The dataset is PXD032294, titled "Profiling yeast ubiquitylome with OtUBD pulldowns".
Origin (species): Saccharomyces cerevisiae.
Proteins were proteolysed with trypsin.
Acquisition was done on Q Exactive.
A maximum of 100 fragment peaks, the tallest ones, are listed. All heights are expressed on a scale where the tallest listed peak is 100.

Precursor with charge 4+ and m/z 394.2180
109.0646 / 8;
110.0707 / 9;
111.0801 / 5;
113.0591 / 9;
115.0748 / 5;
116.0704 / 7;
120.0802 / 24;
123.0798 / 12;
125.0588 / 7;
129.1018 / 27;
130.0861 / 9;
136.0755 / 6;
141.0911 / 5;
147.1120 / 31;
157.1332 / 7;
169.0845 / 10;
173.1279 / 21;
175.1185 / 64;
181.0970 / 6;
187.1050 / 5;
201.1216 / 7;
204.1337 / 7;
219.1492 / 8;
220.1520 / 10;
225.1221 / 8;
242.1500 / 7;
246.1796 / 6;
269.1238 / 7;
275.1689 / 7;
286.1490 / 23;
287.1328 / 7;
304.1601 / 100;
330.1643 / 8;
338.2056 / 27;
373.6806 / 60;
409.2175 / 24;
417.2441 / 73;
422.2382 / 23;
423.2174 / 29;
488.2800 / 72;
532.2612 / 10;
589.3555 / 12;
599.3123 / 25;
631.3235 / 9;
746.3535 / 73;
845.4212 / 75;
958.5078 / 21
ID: SGLHHVDVLQAIER
Certainty: 99%
Lower-ranked matches: n/a
PTMs: none | Molecular formula: C68H112N22O21 | Monoisotopic mass: 1572.8372 Da | Share of listed intensity explained: 65% | Bonds covered: 9 of 13 | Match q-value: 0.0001 | Neutral mass: 1572.843 Da | Residues whose order the peaks leave open: S1-H5
Identified fragments: 175.1185 is y1+; 304.1601 is y2+; 417.2441 is y3+; 488.2800 is y4+; 532.2612 is b5+; 631.3235 is b6+; 746.3535 is b7+; 373.6806 is b7++; 845.4212 is b8+; 423.2174 is b8++; 958.5078 is b9+; 286.1490 is y2-H2O+; 287.1328 is y2-NH3+; 599.3123 is y5-NH3+; 242.1500 is internal LQ; 110.0707 is immonium H